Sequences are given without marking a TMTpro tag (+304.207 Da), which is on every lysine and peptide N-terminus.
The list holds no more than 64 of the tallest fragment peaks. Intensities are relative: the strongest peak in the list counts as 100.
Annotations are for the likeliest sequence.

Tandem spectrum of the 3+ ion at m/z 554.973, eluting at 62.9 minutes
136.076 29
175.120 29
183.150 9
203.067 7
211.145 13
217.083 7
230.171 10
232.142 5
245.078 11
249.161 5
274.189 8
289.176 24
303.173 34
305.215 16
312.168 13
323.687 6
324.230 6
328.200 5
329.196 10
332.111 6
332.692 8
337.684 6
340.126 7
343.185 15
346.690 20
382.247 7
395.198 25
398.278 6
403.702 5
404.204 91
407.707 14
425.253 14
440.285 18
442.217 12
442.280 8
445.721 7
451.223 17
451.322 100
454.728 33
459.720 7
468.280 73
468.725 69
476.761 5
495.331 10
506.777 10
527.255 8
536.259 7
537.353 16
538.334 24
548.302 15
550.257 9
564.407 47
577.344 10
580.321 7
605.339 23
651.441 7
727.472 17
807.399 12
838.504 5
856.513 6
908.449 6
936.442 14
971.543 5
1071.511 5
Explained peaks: Y immonium = 136.076 | int(SD) = 203.067 | int(DE-CO) = 217.083 | int(DE) = 245.078 | b2^2 = 303.173 | intact tag = 305.215 | int(SDE) = 332.111 | b3-H2O^2 = 337.684 | int(HSD) = 340.126 | b3^2 = 346.690 | b4-H2O^2 = 395.198 | b4^2 = 404.204 | a1 = 440.285 | y1 = 451.322 | b5-H2O^2 = 459.720 | b1 = 468.280 | b5^2 = 468.725 | b6^2 = 550.257 | y2 = 564.407 | a2 = 577.344 | b2 = 605.339 | y3 = 727.472 | b4 = 807.399 | y4-H2O = 838.504 | y4 = 856.513 | a5 = 908.449 | b5 = 936.442 | y5 = 971.543
Call: YHSDEYIK (prob. 99%)
Modifications: only the fixed ones | Chemical formula: C64[13C]14H117N13[15N]4O22 | Calculated mass: 1661.8910 Da | Cleavages seen: 7 of 7 | From protein: Histone deacetylase 2 (Hdac2, P70288) | Location: 68-75 | Protein's organism: Mus musculus | Order not fixed by the main ion series: none

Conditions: Taxonomy: Mus musculus. Experimental condition: run type: fraction series; material: hippocampus; fraction: 40. Digestion was done with trypsin. Precursors were fragmented using HCD; instrument: Orbitrap Exploris 480.